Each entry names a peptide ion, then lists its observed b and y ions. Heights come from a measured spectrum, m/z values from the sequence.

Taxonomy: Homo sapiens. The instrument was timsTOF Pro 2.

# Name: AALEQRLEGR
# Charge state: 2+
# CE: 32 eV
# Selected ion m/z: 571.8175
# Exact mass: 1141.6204
mz, height, label
232.140, 71, y2
256.166, 42, b3
361.183, 49, y3
385.208, 53, b4
474.267, 91, y4
513.267, 100, b5
630.368, 45, y5
669.368, 18, b6
911.495, 93, b8
968.516, 20, b9

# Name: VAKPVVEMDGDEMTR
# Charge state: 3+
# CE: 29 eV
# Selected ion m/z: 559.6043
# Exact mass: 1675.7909
mz, height, label
276.167, 43, y2
297.702, 26, b6 2+
396.261, 50, b4
407.207, 64, y3
477.686, 39, y8 2+
495.329, 50, b5
536.250, 58, y4
594.397, 36, b6
651.277, 33, y5
689.802, 22, y12 2+
708.298, 100, y6
723.440, 17, b7
823.325, 67, y7
954.366, 27, y8
1083.408, 13, y9
1141.556, 16, b11
1281.545, 20, y11
1378.598, 16, y12

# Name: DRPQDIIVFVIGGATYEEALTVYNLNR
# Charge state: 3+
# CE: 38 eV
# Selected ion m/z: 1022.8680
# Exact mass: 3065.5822
mz, height, label
402.246, 70, y3
469.259, 40, b8 2+
516.289, 65, y4
542.793, 78, b9 2+
592.327, 94, b10 2+
612.274, 51, b5
648.869, 65, b11 2+
679.352, 100, y5
705.891, 16, b13 2+
725.358, 59, b6
838.442, 59, b7
857.426, 16, y15 2+
879.468, 36, y7
937.510, 75, b8
992.552, 59, y8
1038.026, 32, b19 2+
1183.647, 16, b10
1192.632, 16, y10
1194.626, 16, b22 2+
1353.753, 17, b12

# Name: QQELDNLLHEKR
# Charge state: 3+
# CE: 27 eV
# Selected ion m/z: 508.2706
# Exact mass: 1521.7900
mz, height, label
285.161, 40, y4 2+
303.214, 12, y2
341.703, 33, y5 2+
398.245, 6, y6 2+
432.257, 33, y3
455.267, 21, y7 2+
512.780, 11, y8 2+
569.315, 67, y4
569.322, 100, y9 2+
633.844, 40, y10 2+
682.399, 12, y5
795.484, 22, y6
909.526, 27, y7
1024.553, 5, y8
1137.637, 10, y9

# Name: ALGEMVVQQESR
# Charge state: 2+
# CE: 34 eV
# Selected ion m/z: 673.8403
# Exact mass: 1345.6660
mz, height, label
242.150, 30, b3
262.151, 19, y2
371.193, 35, b4
391.194, 49, y3
502.233, 38, b5
519.252, 90, y4
601.301, 88, b6
647.311, 41, y5
746.379, 100, y6
828.428, 65, b8
845.448, 46, y7
976.488, 35, y8
1085.530, 43, b10
1162.552, 90, y10

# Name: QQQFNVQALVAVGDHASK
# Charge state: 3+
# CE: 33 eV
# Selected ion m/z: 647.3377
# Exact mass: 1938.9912
mz, height, label
357.182, 25, y7 2+
442.235, 53, y9 2+
442.241, 82, y4
614.289, 54, y6
646.294, 100, b5
647.859, 13, y13 2+
713.358, 25, y7
784.395, 48, y8
873.421, 15, b7
883.463, 46, y9
944.458, 31, b8
996.547, 13, y10
1067.584, 49, y11
1195.643, 13, y12

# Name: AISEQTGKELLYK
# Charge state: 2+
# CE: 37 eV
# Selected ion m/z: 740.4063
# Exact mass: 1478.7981
mz, height, label
272.160, 51, b3
310.176, 88, y2
401.203, 19, b4
423.260, 100, y3
536.344, 34, y4
665.387, 66, y5
687.331, 46, b7
815.426, 14, b8
850.503, 29, y7
944.468, 32, b9
951.551, 91, y8
1057.552, 30, b10
1079.609, 32, y9
1170.636, 64, b11
1208.652, 79, y10
1295.684, 35, y11
1333.700, 38, b12

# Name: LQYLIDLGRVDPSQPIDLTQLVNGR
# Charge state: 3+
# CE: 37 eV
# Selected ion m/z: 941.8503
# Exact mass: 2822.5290
mz, height, label
232.140, 100, y2
242.150, 39, b2
346.183, 28, y3
405.213, 13, b3
518.297, 13, b4
558.336, 46, y5
613.349, 34, y11 2+
631.381, 12, b5
686.394, 47, y6
720.894, 12, y13 2+
746.408, 12, b6
787.442, 31, y7
799.930, 31, b14 2+
900.526, 14, y8
904.999, 53, b16 2+
954.518, 12, y17 2+
983.029, 29, y18 2+
1015.553, 54, y9
1097.085, 60, y20 2+
1128.637, 33, y10
1153.627, 14, y21 2+
1210.169, 33, y22 2+
1225.690, 46, y11
1291.700, 34, y23 2+